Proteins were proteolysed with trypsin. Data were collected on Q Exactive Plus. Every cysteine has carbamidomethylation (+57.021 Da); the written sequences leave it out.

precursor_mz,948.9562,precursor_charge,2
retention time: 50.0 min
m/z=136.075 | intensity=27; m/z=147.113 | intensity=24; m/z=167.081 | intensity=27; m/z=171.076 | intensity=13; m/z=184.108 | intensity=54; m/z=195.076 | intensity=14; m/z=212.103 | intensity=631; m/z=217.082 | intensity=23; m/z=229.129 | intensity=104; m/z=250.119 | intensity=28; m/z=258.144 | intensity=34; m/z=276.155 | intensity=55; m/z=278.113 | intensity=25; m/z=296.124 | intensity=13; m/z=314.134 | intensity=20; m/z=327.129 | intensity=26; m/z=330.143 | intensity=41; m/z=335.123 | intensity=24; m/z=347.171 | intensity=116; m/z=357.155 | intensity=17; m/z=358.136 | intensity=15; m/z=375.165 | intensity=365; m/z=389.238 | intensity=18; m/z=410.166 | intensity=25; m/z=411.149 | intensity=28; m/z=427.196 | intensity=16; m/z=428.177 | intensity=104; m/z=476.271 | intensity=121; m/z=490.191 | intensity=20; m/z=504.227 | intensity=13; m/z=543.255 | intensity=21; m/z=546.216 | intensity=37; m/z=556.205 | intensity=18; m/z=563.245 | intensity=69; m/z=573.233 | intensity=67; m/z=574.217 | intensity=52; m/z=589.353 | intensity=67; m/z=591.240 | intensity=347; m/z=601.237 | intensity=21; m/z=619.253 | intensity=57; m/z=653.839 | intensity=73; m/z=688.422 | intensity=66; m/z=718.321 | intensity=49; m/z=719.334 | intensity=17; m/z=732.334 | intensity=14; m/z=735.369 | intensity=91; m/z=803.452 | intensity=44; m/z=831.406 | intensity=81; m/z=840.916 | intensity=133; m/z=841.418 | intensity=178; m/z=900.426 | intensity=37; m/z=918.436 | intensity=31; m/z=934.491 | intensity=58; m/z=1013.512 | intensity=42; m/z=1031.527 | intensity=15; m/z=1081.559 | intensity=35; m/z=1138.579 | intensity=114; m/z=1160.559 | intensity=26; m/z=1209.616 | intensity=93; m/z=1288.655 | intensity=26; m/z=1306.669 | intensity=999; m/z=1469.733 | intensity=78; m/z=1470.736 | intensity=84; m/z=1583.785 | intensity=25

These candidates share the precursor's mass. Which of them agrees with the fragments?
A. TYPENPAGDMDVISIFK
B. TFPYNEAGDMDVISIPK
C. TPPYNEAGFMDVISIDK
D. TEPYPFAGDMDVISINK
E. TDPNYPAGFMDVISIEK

Final answer: E, TDPNYPAGFMDVISIEK. Matched fragment ions of the b and y series: 1 for A, 1 for B, 1 for C, 1 for D and 21 for E.

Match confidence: 0.99
Fragment matches: imm Y = 136.08, y1+ = 147.11, int PN-CO = 184.11, int PN = 212.10, b2+ = 217.08, int NY-CO = 250.12, y2-H2O+ = 258.14, y2+ = 276.16, int NY = 278.11, b3-H2O+ = 296.12, b3+ = 314.13, int DPN = 327.13, int PNY = 375.17, y3+ = 389.24, b4-H2O+ = 410.17, b4-NH3+ = 411.15, b4+ = 428.18, y4+ = 476.27, int DPNY = 490.19, int PAGFM = 504.23, int PNYPA = 543.26, a5+ = 563.25, b5-H2O+ = 573.23, b5-NH3+ = 574.22, y5+ = 589.35, b5+ = 591.24, int PAGFMD = 619.25, y12++ = 653.84, y6+ = 688.42, y13++ = 735.37, y7+ = 803.45, y15++ = 840.92, y15++ 13C = 841.42, y8+ = 934.49, y9+ = 1081.56, y10+ = 1138.58, y11+ = 1209.62, y12-H2O+ = 1288.66, y12+ = 1306.67, y13+ = 1469.73, y13+ 13C = 1470.74, y14+ = 1583.79